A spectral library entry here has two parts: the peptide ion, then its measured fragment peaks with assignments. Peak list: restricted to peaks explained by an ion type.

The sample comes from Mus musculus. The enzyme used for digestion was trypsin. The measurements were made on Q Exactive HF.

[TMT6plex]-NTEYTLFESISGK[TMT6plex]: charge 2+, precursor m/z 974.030
120.081	124	imm(F)
136.076	78	imm(Y)
230.171	999	intact tag
316.219	49	a1+
344.214	120	b1+
376.276	419	y1+
417.267	54	a2+
433.298	115	y2+
445.261	72	b2+
520.330	166	y3+
546.309	76	a3+
574.304	208	b3+
709.375	48	a4+
720.447	89	y5+
737.369	123	b4+
820.406	51	b5-H2O+
832.460	41	y6-NH3+
838.416	148	b5+
951.502	89	b6+
996.558	66	y7+
1227.613	46	b8+
Reliability: 99%

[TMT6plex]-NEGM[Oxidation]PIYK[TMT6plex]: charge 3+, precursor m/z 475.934
102.056	212	imm(E)
104.053	71	imm(M)
136.076	96	imm(Y)
230.171	999	intact tag
344.214	114	b1+
376.276	664	y1+
445.262	61	a2+
473.257	162	b2+
530.278	480	b3+
539.340	403	y2+
613.316	123	b4-CH4SO+
635.404	66	y3-NH3+
677.314	135	b4+
Reliability: 99%

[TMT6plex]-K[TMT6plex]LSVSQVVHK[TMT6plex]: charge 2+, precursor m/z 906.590
110.072	155	imm(H)
230.170	999	intact tag
376.276	602	y1+
513.335	624	y2+
542.353	42	b6-H2O++
551.356	200	b6++
559.434	143	a1+
587.430	427	b1+
600.890	160	b7++
612.403	236	y3+
650.423	80	b8++
672.520	72	a2+
700.514	138	b2+
711.472	72	y4+
759.553	43	a3+
769.536	46	b3-H2O+
787.544	148	b3+
858.620	81	a4+
886.615	134	b4+
926.565	116	y6+
955.639	34	b5-H2O+
973.647	128	b5+
1025.633	32	y7+
1073.709	98	a6+
1083.696	76	b6-H2O+
1101.705	404	b6+
1112.664	96	y8+
1172.777	104	a7+
1200.774	345	b7+
1225.753	86	y9+
1271.847	36	a8+
1299.842	290	b8+
1408.902	38	a9+
1436.898	86	b9+
Reliability: 99%

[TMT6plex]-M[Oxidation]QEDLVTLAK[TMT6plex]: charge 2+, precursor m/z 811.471
230.171	999	intact tag
376.276	509	y1+
377.206	36	b1+
441.267	95	b2-CH4SO+
447.313	318	y2+
560.398	144	y3+
570.308	90	b3-CH4SO+
661.446	250	y4+
685.336	545	b4-CH4SO+
749.333	61	b4+
760.517	90	y5+
779.468	301	p-CH4SO++
779.969	409	p-CH4SO++ isotope
798.421	228	b5-CH4SO+
873.599	105	y6+
897.490	192	b6-CH4SO+
988.625	55	y7+
998.537	108	b7-CH4SO+
1182.656	44	b9-CH4SO+
Reliability: 99%